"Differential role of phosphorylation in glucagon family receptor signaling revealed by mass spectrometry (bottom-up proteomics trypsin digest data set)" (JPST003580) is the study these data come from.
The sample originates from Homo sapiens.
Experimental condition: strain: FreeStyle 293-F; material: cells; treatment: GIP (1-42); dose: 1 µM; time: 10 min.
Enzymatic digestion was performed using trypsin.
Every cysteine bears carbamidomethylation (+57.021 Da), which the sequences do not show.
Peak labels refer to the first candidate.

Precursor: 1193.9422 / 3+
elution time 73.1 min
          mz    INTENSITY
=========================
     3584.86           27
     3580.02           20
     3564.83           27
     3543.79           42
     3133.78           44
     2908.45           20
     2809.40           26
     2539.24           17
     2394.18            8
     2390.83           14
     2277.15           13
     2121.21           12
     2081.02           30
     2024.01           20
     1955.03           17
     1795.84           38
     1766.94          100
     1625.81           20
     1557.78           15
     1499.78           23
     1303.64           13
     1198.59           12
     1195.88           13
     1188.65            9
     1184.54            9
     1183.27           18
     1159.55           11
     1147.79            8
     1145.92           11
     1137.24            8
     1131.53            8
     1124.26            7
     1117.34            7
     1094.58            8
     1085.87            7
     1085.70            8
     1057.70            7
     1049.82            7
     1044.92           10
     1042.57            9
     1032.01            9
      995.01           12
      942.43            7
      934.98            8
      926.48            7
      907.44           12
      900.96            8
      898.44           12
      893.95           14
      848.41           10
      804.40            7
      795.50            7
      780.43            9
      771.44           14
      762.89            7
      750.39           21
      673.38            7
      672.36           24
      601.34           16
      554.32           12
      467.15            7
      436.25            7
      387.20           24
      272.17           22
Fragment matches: 272.17 = y2+, 387.20 = y3+, 601.34 = y5+, 672.36 = y6+, 750.39 = y14++, 771.44 = y7+, 804.40 = b15-H2O++, 898.44 = b17-H2O++, 907.44 = b17++, 1032.01 = b20-H2O++, 1094.58 = b10+, 1188.65 = y11+, 1303.64 = y12+, 1499.78 = y14+, 1625.81 = b15+, 1766.94 = y17+, 1795.84 = b17-H2O+, 1955.03 = y19+, 2024.01 = b19+, 2081.02 = b20+, 2277.15 = b22+, 2539.24 = b24+, 2809.40 = b27+, 2908.45 = b28+
Top candidate: SLTAGWHVELDPFTASTPLGPVDFGNVVATLDPR, 0.90
Elemental formula: C163H247N41O50
Precursor mass error: +0.1 ppm
Bond coverage: 13 of 33
Protein: Glutaminyl-peptide cyclotransferase-like protein (QPCTL, Q9NXS2)
Position in protein: 125-158
Organism: Homo sapiens
Measured neutral mass: 3578.805 Da